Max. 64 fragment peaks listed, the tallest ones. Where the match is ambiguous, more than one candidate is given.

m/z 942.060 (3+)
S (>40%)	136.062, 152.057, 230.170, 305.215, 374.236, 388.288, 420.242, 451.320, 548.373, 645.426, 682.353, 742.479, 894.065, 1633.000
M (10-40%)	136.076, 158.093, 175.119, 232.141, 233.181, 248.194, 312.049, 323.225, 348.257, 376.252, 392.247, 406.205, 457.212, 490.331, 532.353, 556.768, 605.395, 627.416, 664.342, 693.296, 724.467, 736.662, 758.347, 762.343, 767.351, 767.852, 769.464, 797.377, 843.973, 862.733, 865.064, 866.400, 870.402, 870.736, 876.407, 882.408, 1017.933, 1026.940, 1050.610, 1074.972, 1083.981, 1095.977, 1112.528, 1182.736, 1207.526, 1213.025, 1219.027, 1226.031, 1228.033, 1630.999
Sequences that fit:
1) (tmtpro)-DGYGGSRDS(ph)YSSSRS(ph)DLYSSGR picked at isotope +1, 0.20
2) (tmtpro)-DGYGGSRDSYSSS(ph)RS(ph)DLYSSGR picked at isotope +1, 0.15
3) (tmtpro)-DGYGGSRDSYSS(ph)SRS(ph)DLYSSGR picked at isotope +1, 0.15
4) (tmtpro)-DGYGGSRDSYS(ph)SSRS(ph)DLYSSGR picked at isotope +1, 0.15
Too few site-determining ions to place the modification firmly.
Fragment ions, taking the likeliest candidate: y1 = 175.119, y2 = 232.141, y4 = 406.205, y6 = 682.353, y7 = 797.377, b1 = 420.242, b8 = 1112.528, b8(2+) = 556.768, y1-NH3 = 158.093, y6-H2O = 664.342, y8-H3PO4 = 866.400, a1 = 392.247, imm Y = 136.076, intact tag = 305.215

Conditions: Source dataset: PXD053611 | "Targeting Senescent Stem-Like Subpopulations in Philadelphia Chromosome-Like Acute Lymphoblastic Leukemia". Origin (species): Mus musculus. For digestion, trypsin was used. Instrument: Q Exactive HF (fragmentation by HCD).